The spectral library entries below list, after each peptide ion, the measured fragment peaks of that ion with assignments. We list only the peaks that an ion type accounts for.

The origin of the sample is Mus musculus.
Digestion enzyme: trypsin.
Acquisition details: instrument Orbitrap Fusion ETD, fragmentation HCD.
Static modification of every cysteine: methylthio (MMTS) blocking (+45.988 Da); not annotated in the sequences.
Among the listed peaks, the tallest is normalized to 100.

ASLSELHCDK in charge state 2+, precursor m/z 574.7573
129.102=13 y1-H2O
130.086=6 y1-NH3
131.081=14 a2
147.113=14 y1
159.076=17 b2
254.150=17 b3-H2O
262.140=6 y2
411.138=20 y3
439.180=8 y7++
467.226=12 int. SELH
495.724=11 y8++
539.241=9 y9++
548.198=40 y4
661.283=29 y5
772.313=7 y6-H2O
790.325=21 y6
859.343=8 y7-H2O
877.357=100 y7
990.445=24 y8
1077.467=7 y9
Conf.: 99%